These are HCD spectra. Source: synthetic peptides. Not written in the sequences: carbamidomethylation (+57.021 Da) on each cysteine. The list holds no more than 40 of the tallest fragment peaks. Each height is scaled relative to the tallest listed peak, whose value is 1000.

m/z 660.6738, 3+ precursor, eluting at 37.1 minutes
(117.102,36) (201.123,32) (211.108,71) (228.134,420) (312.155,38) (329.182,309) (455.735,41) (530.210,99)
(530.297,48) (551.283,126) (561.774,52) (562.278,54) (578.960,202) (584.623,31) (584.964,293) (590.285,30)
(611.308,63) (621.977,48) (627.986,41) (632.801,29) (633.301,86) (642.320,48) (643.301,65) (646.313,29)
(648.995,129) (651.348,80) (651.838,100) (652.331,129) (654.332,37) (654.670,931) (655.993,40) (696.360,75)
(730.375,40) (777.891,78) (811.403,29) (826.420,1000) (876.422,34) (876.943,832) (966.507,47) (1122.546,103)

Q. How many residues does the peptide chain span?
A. It has 17 residues.

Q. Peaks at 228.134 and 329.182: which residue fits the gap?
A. A gap of 101.048 fits threonine (T), residue mass 101.048.

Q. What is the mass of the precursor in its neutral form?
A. A neutral mass of 1979.000 Da follows from (m/z − 1.00728) × 3.

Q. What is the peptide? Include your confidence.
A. VQTPYGIVPDVYEKESR
Reliability: very high, 99%

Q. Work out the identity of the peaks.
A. [(211.108, "b2-NH3"), (228.134, "b2"), (312.155, "b3-NH3"), (329.182, "b3"), (455.735, "y7²⁺"), (530.297, "internal PYGIV"), (551.283, "y14³⁺"), (561.774, "y9²⁺"), (562.278, "y9²⁺ isotope"), (584.964, "y15³⁺"), (611.308, "y10²⁺"), (646.313, "b6"), (654.670, "parent-H2O³⁺"), (696.360, "y12²⁺"), (777.891, "y13²⁺"), (826.420, "y14²⁺"), (876.943, "y15²⁺"), (1122.546, "y9")]